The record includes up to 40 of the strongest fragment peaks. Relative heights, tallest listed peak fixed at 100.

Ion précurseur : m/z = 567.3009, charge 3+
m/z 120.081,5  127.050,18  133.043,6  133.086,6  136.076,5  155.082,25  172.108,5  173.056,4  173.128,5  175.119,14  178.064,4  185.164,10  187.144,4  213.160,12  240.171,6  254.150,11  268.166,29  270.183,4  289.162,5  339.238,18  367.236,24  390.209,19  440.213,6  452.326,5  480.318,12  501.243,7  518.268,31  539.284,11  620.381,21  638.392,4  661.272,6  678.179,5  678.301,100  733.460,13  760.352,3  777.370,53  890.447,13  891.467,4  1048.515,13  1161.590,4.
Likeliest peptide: GDPGLVLGTLVC[Carbamidomethyl]QTNR (99%)
Modified residues: carbamidomethylation on C12 | Elemental formula: C71H122N22O24S | Calculated mass: 1698.8723 Da | Mass error: +5.0 ppm | Intensity explained: 73% | Backbone bonds with an ion: 11 of 15 | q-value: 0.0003 | Source protein: N-acetyltransferase domain-containing protein (SMACR_01558, A0A8S9A1J8) | Species: Sordaria macrospora | Order taken from the database: G1-D2, P3-L5, G8-T9
Peaks accounted for:
175.119 → y1
289.162 → y2
390.209 → y3
518.268 → y4
678.301 → y5
777.370 → y6
890.447 → y7
1048.515 → y9
173.056 → b2
440.213 → b5
539.284 → b6
501.243 → y4-NH3
661.272 → y5-NH3
155.082 → int(PG)
185.164 → int(LV-CO)
213.160 → int(LV)
268.166 → int(PGL)
270.183 → int(GLV)
367.236 → int(PGLV)
480.318 → int(PGLVL)
133.043 → imm(C(cam))

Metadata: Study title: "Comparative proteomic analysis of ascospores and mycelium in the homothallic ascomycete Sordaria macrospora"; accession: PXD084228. In terms of species, the sample is from Sordaria macrospora. Sample conditions: genotype: wild type; medium: SWG medium. The peptides come from proteins digested with trypsin. Peptides were fragmented with HCD and the spectra were recorded on Q Exactive HF.